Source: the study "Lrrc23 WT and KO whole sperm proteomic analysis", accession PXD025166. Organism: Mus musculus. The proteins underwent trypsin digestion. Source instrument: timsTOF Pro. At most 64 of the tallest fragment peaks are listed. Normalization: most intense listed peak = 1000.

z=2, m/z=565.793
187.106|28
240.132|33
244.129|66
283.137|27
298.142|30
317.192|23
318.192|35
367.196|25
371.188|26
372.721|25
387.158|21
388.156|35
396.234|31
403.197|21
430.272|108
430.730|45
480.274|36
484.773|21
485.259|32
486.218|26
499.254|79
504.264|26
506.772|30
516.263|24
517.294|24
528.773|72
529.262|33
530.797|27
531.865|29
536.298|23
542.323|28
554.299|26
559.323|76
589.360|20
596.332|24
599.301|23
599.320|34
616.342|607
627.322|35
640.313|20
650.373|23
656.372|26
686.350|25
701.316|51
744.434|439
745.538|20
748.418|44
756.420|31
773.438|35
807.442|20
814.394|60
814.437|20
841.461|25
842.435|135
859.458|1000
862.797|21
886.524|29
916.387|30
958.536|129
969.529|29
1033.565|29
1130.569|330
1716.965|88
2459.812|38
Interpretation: (cam)-DVDKGELAAR
Posterior probability: 65%
Runners-up: D(cam)VDKGELAAR (confidence 20%)
The doubt is over which residue is modified.
From protein: Retinol dehydrogenase 11 (Rdh11, Q9QYF1)
Peak identities for the first candidate: {"y8": 859.46, "y6": 616.34, "y7": 744.43, "y8-NH3": 842.44, "y9": 958.54, "y4": 430.27, "y5": 559.32, "a2": 244.13, "b7": 814.39, "b6": 701.32, "y6-NH3": 599.32, "y7 2+": 372.72, "y8-H2O": 841.46, "y3": 317.19, "b3": 387.16}